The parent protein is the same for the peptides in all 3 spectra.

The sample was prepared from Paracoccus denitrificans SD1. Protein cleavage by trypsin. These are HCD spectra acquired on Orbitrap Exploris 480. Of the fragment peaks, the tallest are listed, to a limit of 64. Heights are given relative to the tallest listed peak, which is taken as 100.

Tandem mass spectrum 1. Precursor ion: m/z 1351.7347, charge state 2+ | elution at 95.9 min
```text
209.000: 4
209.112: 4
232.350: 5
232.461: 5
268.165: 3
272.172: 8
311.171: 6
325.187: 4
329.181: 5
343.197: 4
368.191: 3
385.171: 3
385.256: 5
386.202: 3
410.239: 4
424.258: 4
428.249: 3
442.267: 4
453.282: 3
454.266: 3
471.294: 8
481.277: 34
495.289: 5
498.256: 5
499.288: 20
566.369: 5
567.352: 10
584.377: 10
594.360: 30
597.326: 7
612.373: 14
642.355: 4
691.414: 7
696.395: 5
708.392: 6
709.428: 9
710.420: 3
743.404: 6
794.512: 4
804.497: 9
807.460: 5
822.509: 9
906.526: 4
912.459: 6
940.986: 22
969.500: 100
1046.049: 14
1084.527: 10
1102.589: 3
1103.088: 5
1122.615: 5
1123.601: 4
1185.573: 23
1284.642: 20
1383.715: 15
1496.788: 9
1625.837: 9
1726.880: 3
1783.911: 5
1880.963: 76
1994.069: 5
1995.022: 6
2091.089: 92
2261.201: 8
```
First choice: IAGTVGLPLPGTEIVVTDPETGAELPR (firm, 99%)
Peak labels:
268.17 int. GLP
272.17 y2+
325.19 b4-H2O+
329.18 int. AGTV
343.20 b4+
385.17 int. PGTE
385.26 y3+
424.26 b5-H2O+
442.27 b5+
471.29 a6+
481.28 b6-H2O+
498.26 int. PGTEI
499.29 b6+
584.38 a7+
594.36 b7-H2O+
597.33 int. PGTEIV
612.37 b7+
642.36 y6+
691.41 b8-H2O+
709.43 b8+
743.40 y7+
794.51 a9+
804.50 b9-H2O+
822.51 b9+
940.99 y18++
969.50 y9+
1046.05 y20++
1084.53 y10+
1102.59 y21++
1103.09 y21++ isotope
1185.57 y11+
1284.64 y12+
1383.72 y13+
1496.79 y14+
1625.84 y15+
1726.88 y16+
1783.91 y17+
1880.96 y18+
2091.09 y20+
2261.20 y22+

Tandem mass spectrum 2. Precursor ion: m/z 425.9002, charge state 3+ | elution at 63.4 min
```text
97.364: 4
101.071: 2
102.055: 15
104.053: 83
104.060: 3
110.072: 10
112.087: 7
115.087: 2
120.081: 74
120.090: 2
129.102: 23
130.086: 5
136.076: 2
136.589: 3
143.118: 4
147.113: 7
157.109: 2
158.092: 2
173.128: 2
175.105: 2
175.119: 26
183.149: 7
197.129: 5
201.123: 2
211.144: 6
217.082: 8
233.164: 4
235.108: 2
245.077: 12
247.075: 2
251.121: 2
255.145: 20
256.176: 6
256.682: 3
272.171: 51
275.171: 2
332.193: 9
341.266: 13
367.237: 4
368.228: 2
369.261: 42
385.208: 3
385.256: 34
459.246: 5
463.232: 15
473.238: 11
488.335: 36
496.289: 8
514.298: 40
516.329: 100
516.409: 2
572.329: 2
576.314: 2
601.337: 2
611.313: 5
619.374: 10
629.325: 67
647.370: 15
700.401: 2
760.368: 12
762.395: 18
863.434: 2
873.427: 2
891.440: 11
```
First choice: RVLFMDELPR (firm, 99%)
Peak labels:
102.06 imm. E
104.05 imm. M
112.09 imm. R-NH3
120.08 b2-NH3++
136.59 y2++
157.11 y1-H2O+
158.09 y1-NH3+
175.12 y1+
183.15 int. LP-CO
211.14 int. LP
217.08 int. DE-CO
245.08 int. DE
247.08 int. MD
255.15 y2-NH3+
256.18 b2+
272.17 y2+
341.27 a3+
368.23 y3-NH3+
369.26 b3+
385.26 y3+
488.34 a4+
496.29 y4-H2O+
514.30 y4+
516.33 b4+
611.31 y5-H2O+
619.37 a5+
629.33 y5+
647.37 b5+
760.37 y6+
762.40 b6+
873.43 b7-H2O+
891.44 b7+
Apparently also in the isolation window: VKPLFDIMGQK (3+, m/z 425.91): y1+ 147.11, y2+ 275.17, y3+ 332.19, y4+ 463.23, y5+ 576.31, b6+ 700.40

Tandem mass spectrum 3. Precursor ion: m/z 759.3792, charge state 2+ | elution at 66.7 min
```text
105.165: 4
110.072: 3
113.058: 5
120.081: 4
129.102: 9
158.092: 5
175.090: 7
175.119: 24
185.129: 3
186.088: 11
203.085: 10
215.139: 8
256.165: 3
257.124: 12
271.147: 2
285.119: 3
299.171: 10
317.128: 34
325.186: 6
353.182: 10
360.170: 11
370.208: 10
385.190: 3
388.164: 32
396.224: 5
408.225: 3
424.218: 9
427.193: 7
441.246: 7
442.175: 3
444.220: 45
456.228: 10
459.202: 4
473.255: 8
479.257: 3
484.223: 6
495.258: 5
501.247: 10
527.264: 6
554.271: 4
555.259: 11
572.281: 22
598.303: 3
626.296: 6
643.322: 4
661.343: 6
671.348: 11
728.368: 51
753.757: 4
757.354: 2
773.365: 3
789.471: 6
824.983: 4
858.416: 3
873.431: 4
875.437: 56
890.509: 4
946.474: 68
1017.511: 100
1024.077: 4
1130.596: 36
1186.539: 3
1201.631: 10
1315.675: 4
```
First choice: MANALAAFGVQPGDR (firm, 99%)
Peak labels:
120.08 imm. F
158.09 y1-NH3+
175.09 a2+
175.12 y1+
185.13 int. AL
186.09 int. AN
203.09 b2+
256.17 int. ALA
257.12 int. ANA
299.17 int. NAL
317.13 b3+
325.19 int. VQP
360.17 a4+
370.21 int. ANAL
388.16 b4+
427.19 y4-NH3+
444.22 y4+
473.26 a5+
484.22 b5-NH3+
501.25 b5+
554.27 b6-H2O+
555.26 b6-NH3+
572.28 b6+
626.30 b7-NH3+
643.32 b7+
671.35 y6+
728.37 y7+
773.37 b8-NH3+
858.42 y8-NH3+
875.44 y8+
946.47 b10+
1017.51 y10+
1130.60 y11+
1201.63 y12+
1315.68 y13+

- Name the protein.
  AMP-dependent synthetase and ligase (Pden_1719, A1B2S2).

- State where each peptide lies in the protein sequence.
  MANALAAFGVQPGDR (41-55), IAGTVGLPLPGTEIVVTDPETGAELPR (318-344), RVLFMDELPR (474-483).

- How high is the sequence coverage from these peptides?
  52 of the 503 residues, or 10%.